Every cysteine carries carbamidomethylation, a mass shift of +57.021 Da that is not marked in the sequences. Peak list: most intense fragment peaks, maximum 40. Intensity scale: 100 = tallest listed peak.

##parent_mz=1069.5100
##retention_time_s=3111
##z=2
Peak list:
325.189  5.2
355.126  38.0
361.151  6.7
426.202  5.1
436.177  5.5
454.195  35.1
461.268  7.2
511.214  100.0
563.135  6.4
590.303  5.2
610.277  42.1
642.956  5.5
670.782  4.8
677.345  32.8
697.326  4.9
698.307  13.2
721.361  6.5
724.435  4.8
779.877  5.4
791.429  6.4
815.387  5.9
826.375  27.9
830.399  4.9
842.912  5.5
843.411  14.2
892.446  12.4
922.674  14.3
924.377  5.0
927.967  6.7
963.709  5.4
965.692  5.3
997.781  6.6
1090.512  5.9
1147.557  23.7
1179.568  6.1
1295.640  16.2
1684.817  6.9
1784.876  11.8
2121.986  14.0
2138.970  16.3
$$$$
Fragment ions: 355.126 -> b4 | 436.177 -> b5-H2O | 454.195 -> b5 | 461.268 -> y4 | 511.214 -> b6 | 590.303 -> y5 | 610.277 -> b7 | 677.345 -> y6 | 697.326 -> b8 | 721.361 -> y13 2+ | 826.375 -> b9-H2O | 842.912 -> y16 2+ | 892.446 -> y17 2+ | 927.967 -> y18 2+ | 1147.557 -> y11 | 1684.817 -> y16
Matches:
#1 EN(-17.03)GAVGVSFFDGNALSESNLK (confidence 70%)
Precursor neutral mass: 2137.005 Da

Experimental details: The sample was obtained from Flavobacterium johnsoniae. Peptides were produced with trypsin as the protease. MS used: timsTOF Pro.